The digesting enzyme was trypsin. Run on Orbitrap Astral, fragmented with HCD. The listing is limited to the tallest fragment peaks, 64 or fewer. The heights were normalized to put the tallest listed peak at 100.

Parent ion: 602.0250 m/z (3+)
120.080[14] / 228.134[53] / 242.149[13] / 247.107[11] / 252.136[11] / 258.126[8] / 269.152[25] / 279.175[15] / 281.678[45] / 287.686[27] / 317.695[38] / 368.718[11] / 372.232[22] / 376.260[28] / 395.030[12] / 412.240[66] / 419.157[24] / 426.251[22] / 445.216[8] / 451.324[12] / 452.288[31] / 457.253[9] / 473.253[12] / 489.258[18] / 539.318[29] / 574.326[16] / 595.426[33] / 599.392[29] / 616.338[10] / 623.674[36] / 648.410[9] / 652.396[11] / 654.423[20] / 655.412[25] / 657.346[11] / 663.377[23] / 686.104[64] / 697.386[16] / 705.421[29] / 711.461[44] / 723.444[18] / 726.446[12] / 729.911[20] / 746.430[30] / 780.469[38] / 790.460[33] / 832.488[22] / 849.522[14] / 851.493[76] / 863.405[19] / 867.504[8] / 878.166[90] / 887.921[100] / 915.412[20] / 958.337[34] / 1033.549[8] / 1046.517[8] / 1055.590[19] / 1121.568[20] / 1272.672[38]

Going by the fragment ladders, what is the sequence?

The precursor ion (m/z 602.0250, charge 3+) has a neutral mass of 1803.053 Da.

We read the y series from the C-terminus, starting from water plus a proton (19.018):
y1 451.324: +432.306 = K(+304.21)
y3 655.412: +204.088 = possibly F + G
y4 726.446: +71.034 = A
Last y ion to MH+: 1077.61 = a gap, left open

The b ions, taken from the N-terminus, build up from a proton (1.007):
b1 452.288: +451.281 = F with the terminal +304.21
b2 539.318: +87.030 = S
b3 652.396: +113.078 = L/I
b4 723.444: +71.048 = A
b5 780.469: +57.025 = G
b6 851.493: +71.024 = A

Across the two ladders, b 851.493 to the complement of y 726.446: 227.13 = possibly A + R, or L/I + N, or Q + V

That gives [TMTpro]-FSLAGA[227.13 Da]A[204.088 Da]K[TMTpro]; these steps do not settle the rest. I and L are not distinguished.

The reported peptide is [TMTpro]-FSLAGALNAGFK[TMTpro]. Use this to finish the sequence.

LN weighs 227.127, for the gap of 227.13.
GF weighs 204.090, for the gap of 204.088.
Its calculated mass is 1803.054 Da, and the precursor gives 1803.053.

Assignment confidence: 99%
Matched peaks: imm F 120.080; internal LAG 242.149; y5-NH3++ 412.240; y1+ 451.324; b1+ 452.288; b2+ 539.318; b3+ 652.396; y3+ 655.412; b4-H2O+ 705.421; b4+ 723.444; y4+ 726.446; b5+ 780.469; b6+ 851.493